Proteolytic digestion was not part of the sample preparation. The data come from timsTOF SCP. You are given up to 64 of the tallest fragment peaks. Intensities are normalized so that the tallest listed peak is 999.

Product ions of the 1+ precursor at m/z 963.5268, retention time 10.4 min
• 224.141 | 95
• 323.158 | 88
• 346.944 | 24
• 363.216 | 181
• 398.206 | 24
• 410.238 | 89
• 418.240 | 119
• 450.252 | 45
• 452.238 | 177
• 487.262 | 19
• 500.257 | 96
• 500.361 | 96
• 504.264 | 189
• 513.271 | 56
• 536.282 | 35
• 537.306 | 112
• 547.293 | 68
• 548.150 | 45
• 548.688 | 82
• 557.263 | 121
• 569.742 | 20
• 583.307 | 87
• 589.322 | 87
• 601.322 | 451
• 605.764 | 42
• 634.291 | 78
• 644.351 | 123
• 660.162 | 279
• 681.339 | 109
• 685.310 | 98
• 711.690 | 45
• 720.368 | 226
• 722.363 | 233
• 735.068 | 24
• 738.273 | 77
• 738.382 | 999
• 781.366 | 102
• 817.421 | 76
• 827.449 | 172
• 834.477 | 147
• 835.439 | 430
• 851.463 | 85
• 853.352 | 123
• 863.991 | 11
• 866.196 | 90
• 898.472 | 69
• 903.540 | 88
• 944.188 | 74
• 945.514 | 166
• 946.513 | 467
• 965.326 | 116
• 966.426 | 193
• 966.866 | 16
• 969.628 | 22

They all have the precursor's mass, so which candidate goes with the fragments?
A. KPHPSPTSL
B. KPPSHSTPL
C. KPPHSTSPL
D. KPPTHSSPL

Which one? A, KPHPSPTSL. b and y ions that find a matching peak: 7 for A, 4 for B, 4 for C and 2 for D.

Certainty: 0.99
Fragment assignments:
504.26  y5
601.32  y6
738.38  y7
835.44  y8
363.22  b3
547.29  b5
644.35  b6
583.31  y6-H2O
720.37  y7-H2O
817.42  y8-H2O
945.51  parent-H2O
946.51  parent-NH3